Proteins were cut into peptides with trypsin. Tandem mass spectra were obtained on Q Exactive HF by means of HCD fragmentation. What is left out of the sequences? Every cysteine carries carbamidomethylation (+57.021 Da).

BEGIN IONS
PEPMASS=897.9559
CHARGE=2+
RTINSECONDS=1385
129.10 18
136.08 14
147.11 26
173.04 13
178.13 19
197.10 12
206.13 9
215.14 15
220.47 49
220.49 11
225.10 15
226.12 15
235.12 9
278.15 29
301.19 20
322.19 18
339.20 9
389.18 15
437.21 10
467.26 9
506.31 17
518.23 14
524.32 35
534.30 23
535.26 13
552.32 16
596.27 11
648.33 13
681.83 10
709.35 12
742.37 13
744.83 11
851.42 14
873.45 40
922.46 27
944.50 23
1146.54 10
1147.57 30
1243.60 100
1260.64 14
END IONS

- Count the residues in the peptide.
  It contains 16 residues.

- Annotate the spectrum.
  y1 at 147.11, y2 at 278.15, y4 at 535.26, y5 at 648.33, y7 at 873.45, y8 at 944.50, y10 at 1146.54, y11 at 1243.60, b2 at 215.14, b5 at 552.32, b8 at 851.42, b9 at 922.46, b11 at 1147.57, b12 at 1260.64, y1-H2O at 129.10, y3-H2O at 389.18, y4-NH3 at 518.23, y12-H2O++ at 681.83, b5-H2O at 534.30, a5 at 524.32, int SH-CO at 197.10, int SH at 225.10, int PQ at 226.12, int HP at 235.12, int PQI at 339.20, int PQIQ at 467.26

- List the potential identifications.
    LTLSHPSDAPQIQEMK: high

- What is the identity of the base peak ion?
  Peak at m/z 1243.60, assigned y11: the last 11 residues (PSDAPQIQEMK), charge 1+.

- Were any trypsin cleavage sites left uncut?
  The peptide contains none.

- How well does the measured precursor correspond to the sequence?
  The m/z should be 897.9564 in theory, so the error is -0.5 ppm.

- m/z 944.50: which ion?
  The ion at m/z 944.50 is y8, corresponding to the last 8 residues (APQIQEMK), charge 1+.